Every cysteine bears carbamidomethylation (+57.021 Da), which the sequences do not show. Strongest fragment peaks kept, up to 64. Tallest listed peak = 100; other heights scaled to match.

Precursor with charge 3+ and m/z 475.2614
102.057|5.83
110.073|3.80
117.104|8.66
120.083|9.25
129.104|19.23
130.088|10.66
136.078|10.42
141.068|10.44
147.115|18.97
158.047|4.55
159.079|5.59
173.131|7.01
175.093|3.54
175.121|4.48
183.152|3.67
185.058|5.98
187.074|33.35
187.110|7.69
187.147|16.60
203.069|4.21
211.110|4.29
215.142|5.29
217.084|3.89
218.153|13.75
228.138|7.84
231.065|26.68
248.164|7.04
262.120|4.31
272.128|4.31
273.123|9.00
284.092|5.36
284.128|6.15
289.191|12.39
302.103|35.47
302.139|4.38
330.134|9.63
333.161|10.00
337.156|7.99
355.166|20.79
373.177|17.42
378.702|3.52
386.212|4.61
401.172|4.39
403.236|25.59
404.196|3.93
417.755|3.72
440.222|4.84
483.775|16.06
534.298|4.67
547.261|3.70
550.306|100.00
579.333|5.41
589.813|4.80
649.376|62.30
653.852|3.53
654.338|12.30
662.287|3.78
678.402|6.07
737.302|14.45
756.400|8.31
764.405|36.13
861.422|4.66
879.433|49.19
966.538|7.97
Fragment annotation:
102.057,E immonium
110.073,H immonium
129.104,y1-H2O
130.088,y1-NH3
147.115,y1
211.110,b2-NH3
228.138,b2
248.164,y2
378.702,y6++
440.222,b4-H2O
483.775,y8++
534.298,y9++
589.813,y10-H2O++
654.338,y11-NH3++
756.400,y6
966.538,y8
Top candidate: VQETPLHEELTK
Est. probability: 0.90
Elemental formula: C62H102N16O22 | Calculated monoisotopic mass: 1422.7355 Da | Mass error: +18.9 ppm | Protein match: DNA-binding response regulator (liaR, A0A1D2LZD5) | Precursor neutral mass: 1422.762 Da

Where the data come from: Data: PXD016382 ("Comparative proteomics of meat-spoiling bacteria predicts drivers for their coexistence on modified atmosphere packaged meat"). Recorded for this sample: material: bacterial cells; medium: meat simulation medium; time: exponential growth phase. The proteins were cleaved with trypsin. Instrument used: Q Exactive HF-X. Fragmentation used: HCD.